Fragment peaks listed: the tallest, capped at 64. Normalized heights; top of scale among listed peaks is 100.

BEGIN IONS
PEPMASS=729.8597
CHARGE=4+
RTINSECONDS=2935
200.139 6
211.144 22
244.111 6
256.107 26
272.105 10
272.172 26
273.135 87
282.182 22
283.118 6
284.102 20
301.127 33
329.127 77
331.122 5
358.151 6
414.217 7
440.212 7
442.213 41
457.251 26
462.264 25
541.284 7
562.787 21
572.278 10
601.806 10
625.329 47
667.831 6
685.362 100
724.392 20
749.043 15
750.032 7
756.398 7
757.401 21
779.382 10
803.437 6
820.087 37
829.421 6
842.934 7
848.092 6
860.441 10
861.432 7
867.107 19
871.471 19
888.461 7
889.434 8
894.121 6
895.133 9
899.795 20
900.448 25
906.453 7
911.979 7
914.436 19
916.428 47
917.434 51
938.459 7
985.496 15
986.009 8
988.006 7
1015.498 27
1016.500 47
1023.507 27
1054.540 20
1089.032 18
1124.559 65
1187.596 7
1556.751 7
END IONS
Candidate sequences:
  NWGTPLAMFVDKHTGHPLNDPEVNAR (highly likely, 90%)
Modifications: none
Mass error: -1.4 ppm
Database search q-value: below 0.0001
Protein's organism: Caulobacter vibrioides
Neutral mass: 2915.410 Da
Order not fixed by the main ion series: N1-W2, P5-L6, F9-V10, H13-H16, P17-L18, N19-D20, P21-R26
Peak identities: 685.362 -> y6, 914.436 -> y8, 1124.559 -> y10, 562.787 -> y10 2+, 1556.751 -> y14, 842.934 -> y15 2+, 900.448 -> y16 2+, 1023.507 -> y18 2+, 1089.032 -> y19 2+, 750.032 -> y20 3+, 820.087 -> y22 3+, 301.127 -> b2, 358.151 -> b3, 283.118 -> b2-H2O, 284.102 -> b2-NH3, 273.135 -> a2, 282.182 -> int(PLA), 440.212 -> int(PLND)

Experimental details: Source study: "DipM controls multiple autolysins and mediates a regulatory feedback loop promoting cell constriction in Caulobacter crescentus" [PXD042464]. Sample source (organism): Caulobacter vibrioides. The enzyme used for digestion was trypsin. The mass spectrometer used was Q Exactive Plus, with HCD as the fragmentation method.